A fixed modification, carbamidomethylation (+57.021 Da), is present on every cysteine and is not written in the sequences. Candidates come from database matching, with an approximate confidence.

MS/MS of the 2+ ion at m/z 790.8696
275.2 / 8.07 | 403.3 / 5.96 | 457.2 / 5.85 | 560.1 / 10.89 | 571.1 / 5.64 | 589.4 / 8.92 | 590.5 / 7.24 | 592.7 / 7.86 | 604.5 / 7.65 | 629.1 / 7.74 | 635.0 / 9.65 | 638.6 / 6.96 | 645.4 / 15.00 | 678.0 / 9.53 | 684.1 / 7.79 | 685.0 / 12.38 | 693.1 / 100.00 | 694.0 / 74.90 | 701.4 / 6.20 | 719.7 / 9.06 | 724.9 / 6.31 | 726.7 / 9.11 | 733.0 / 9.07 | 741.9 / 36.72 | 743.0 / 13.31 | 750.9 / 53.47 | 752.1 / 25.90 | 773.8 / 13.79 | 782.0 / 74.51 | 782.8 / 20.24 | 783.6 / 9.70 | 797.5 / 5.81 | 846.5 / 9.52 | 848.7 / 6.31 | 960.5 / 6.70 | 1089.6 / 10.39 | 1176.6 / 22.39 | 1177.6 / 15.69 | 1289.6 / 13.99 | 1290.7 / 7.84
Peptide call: QYLSENEQWQQK
Confidence: 99%
Modified residues: none
Theoretical neutral mass: 1579.7267 Da
Backbone bonds with an ion: 8 of 11
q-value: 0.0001
Protein: Centromere protein F (CENPF, P49454)
Protein positions: 1601-1612
Order not fixed by the main ion series: Q1-Y2, E7-Q8, Q11-K12
Annotated peaks: y2 275.2, y3 403.3, y4 589.4, b5-17 604.5, y10^2+ 645.4, precursor-18^2+ 782.0, y6 846.5, y7 960.5, y8 1089.6, y9 1176.6, y9 isotope 1177.6, y10 or b10-17 1289.6

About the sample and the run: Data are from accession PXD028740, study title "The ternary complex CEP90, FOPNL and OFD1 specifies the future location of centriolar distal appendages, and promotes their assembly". The sample derives from Homo sapiens. Experimental condition: strain: HEK293 Flp-In T-REx; material: centrosome-nucleus complexes; extract: streptavidin pull-down (BioID). The protein sample was treated with trypsin for digestion. The mass spectrometer used was Orbitrap Fusion, with CID as the fragmentation method. The fragment scans are low resolution (about ±0.5 m/z).